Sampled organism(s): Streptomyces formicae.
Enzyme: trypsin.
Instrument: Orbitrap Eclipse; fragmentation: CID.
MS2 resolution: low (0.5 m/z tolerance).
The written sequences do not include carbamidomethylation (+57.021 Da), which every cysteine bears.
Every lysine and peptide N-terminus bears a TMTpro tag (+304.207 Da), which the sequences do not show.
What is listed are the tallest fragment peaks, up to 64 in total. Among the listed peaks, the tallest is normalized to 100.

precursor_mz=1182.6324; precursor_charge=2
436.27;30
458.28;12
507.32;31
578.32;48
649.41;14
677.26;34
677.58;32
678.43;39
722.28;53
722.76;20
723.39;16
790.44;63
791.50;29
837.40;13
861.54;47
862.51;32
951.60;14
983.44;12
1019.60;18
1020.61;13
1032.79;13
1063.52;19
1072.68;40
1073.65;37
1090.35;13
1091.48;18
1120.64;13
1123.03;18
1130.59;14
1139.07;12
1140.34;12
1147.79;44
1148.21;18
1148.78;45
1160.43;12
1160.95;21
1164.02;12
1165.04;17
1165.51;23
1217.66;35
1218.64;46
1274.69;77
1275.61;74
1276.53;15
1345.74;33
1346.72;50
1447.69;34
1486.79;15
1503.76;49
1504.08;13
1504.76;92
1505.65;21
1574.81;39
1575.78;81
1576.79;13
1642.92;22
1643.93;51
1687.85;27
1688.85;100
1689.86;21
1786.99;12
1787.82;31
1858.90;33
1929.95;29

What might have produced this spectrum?
  MAAVLAGTAGPGLLDTYGPER (almost certain, 99%)

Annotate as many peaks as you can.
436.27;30 b_1
458.28;12 y_4
507.32;31 b_2
578.32;48 b_3
649.41;14 a_4
677.26;34 b_4
677.58;32 ?
678.43;39 ?
722.28;53 y_6
722.76;20 ?
723.39;16 ?
790.44;63 b_5
791.50;29 b_5 M+1
837.40;13 y_7
861.54;47 b_6
862.51;32 b_6 M+1
951.60;14 ?
983.44;12 ?
1019.60;18 b_8
1020.61;13 b_8 M+1
1032.79;13 ?
1063.52;19 y_9
1072.68;40 b_9-H2O
1073.65;37 ?
1090.35;13 ?
1091.48;18 ?
1120.64;13 y_10
1123.03;18 ?
1130.59;14 ?
1139.07;12 ?
1140.34;12 ?
1147.79;44 b_10
1148.21;18 ?
1148.78;45 ?
1160.43;12 ?
1160.95;21 ?
1164.02;12 ?
1165.04;17 ?
1165.51;23 ?
1217.66;35 y_11
1218.64;46 ?
1274.69;77 y_12
1275.61;74 y_12 M+1
1276.53;15 ?
1345.74;33 y_13
1346.72;50 ?
1447.69;34 ?
1486.79;15 y_15-NH3
1503.76;49 y_15
1504.08;13 ?
1504.76;92 ?
1505.65;21 ?
1574.81;39 y_16
1575.78;81 ?
1576.79;13 ?
1642.92;22 b_15
1643.93;51 ?
1687.85;27 y_17
1688.85;100 ?
1689.86;21 ?
1786.99;12 y_18
1787.82;31 ?
1858.90;33 ?
1929.95;29 ?

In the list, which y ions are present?
y4, y6, y7, y9, y10, y11, y12, y13, y15, y16, y17 and y18.